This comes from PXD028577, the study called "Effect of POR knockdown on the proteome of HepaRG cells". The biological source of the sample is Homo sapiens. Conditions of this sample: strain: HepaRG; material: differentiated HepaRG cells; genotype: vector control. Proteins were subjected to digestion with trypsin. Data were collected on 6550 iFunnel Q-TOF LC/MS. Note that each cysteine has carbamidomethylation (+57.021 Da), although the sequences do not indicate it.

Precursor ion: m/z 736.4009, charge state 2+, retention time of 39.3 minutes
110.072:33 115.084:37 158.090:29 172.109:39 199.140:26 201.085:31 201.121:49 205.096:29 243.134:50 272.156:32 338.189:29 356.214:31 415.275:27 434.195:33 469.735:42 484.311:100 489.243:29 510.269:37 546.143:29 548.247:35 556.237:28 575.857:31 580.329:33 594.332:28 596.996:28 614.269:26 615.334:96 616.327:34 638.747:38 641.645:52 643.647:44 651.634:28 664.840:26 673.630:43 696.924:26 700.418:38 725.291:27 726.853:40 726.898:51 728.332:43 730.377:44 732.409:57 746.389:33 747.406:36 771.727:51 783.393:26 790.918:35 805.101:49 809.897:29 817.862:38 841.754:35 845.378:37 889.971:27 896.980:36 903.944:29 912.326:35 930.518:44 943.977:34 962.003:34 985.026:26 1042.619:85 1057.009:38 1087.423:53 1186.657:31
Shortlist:
#1 LELGEALALGSGWR, very likely
Mods: none; Chemical formula: C66H106N18O20; Theoretical neutral mass: 1470.7831 Da; Precursor mass error: +2.8 ppm; Intensity explained: 12%; Cleavages seen: 4 of 13; Source protein: U8 snoRNA-decapping enzyme (NUDT16, Q96DE0); Position in protein: 7-20; Protein's organism: Homo sapiens; Neutral mass: 1470.787 Da
Fragment annotation:
m/z 158.090: y1-NH3
m/z 243.134: b2
m/z 356.214: b3
m/z 615.334: y12(2+)
m/z 746.389: y7
m/z 930.518: y9